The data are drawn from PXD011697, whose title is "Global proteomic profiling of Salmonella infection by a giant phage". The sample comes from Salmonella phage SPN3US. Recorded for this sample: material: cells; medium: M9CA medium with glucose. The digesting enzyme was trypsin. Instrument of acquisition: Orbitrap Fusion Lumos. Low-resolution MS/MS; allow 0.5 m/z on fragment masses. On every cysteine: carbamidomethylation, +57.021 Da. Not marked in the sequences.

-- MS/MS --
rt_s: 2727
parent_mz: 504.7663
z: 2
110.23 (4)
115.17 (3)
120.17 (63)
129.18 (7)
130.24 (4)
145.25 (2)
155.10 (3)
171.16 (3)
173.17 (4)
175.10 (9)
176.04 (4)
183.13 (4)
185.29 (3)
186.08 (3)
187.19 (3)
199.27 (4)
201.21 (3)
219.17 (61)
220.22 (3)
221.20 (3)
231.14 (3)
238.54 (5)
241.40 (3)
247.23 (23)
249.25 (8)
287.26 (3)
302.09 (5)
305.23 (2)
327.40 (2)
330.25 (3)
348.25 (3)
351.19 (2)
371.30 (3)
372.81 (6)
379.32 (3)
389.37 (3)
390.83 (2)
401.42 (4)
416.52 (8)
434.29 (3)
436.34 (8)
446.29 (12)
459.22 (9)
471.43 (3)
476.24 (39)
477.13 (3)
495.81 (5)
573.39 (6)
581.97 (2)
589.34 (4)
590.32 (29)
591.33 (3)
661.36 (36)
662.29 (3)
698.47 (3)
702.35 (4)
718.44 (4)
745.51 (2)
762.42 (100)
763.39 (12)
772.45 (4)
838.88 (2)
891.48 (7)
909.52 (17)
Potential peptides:
1. VFTANPGFR (high, 99%)
Calculated mass: 1007.5189 Da
Precursor mass error: -0.8 ppm
Bond coverage: 7 of 8
Observed mass: 1007.518 Da
Residues whose order the peaks leave open: G7-F8
Marked peaks: 120.17 immonium F, 175.10 y1, 219.17 a2, 247.23 b2, 305.23 y2-NH3, 330.25 b3-H2O, 348.25 b3, 379.32 y3, 446.29 y8-H2O²⁺, 459.22 y4-NH3, 476.24 y4, 477.13 y4 13C, 573.39 y5-NH3, 590.32 y5, 591.33 y5 13C, 661.36 y6, 662.29 y6 13C, 762.42 y7, 763.39 y7 13C, 891.48 y8-H2O, 909.52 y8